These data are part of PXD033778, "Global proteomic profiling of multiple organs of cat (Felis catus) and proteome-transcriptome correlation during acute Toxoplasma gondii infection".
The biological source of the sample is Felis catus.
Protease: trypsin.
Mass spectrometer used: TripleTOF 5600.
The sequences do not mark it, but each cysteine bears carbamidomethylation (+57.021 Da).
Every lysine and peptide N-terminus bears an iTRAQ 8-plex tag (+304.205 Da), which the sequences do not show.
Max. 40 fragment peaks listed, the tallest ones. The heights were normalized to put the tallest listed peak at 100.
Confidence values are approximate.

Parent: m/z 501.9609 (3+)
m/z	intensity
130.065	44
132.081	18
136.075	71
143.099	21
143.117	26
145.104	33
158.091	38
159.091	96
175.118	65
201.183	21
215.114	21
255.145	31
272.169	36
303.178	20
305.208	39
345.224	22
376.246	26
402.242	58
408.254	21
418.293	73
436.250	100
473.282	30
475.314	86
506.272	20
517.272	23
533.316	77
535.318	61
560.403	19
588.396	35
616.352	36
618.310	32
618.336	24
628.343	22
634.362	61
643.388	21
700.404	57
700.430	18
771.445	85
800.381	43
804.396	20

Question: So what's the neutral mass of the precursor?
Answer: 1502.861 Da, calculated as (m/z − 1.00728) × 3.

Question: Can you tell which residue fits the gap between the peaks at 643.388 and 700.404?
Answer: Gap 57.016: glycine (G), residue mass 57.021.

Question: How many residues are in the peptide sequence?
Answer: Number of residues: 12.

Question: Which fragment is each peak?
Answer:
175.118	y1 +R
345.224	y3 +GL
473.282	y4 +Q
643.388	y6 +GL
700.404	y7 +G
771.445	y8 +A
418.293	b1 +L
533.316	b2 +D
634.362	b3 +T
158.091	y1-NH3
616.352	b3-H2O

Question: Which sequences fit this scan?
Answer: LDTVAGGLQGLR
How sure: 99%
Further peaks fit a co-eluting peptide: MVYWTDVAGR (3+, m/z 501.26): y3 303.178, y4 402.242, y5 517.272, b2 535.318, y7 804.396